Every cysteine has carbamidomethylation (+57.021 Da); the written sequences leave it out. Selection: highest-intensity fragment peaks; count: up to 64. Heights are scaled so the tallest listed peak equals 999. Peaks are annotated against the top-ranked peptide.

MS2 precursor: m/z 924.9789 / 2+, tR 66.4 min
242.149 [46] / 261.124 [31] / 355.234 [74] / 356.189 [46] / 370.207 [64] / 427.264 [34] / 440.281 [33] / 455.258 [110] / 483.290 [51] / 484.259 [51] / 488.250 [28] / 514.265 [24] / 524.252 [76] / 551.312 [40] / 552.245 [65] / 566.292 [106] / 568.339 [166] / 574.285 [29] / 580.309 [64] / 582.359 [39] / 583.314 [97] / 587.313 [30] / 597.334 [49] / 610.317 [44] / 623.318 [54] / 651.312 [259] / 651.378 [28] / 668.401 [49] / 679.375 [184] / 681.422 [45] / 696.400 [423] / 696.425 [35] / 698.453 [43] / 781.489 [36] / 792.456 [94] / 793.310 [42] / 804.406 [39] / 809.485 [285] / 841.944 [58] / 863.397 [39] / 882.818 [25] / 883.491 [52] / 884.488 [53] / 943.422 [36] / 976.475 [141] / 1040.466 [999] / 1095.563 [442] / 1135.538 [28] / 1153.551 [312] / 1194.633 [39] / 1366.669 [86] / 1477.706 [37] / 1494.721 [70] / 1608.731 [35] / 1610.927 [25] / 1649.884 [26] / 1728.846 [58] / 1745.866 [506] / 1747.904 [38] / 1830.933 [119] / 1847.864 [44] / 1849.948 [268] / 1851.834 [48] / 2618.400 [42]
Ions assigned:
mz,ion
242.149,b2
355.234,b3
356.189,internal-LQN
370.207,internal-QLQ
455.258,internal-LQNV
483.290,b4
580.309,b5-NH3
597.334,b5
610.317,y5
679.375,b6-NH3
696.400,b6
781.489,a7
792.456,b7-NH3
804.406,y14^2
809.485,b7
943.422,y8
976.475,y9-CH4SO
1040.466,y9
1135.538,y10-H2O
1153.551,y10
1366.669,y12
1477.706,y13-NH3
1494.721,y13
Match: IQLQNVIPGM(ox)ESQFTK
Chance of being right: 99%
Modified residues: oxidation on M10 | Residues the ladder does not order: I1-Q2, G9-E11, S12-K16

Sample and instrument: The digesting enzyme was trypsin. The experiment used timsTOF Pro as its mass spectrometer.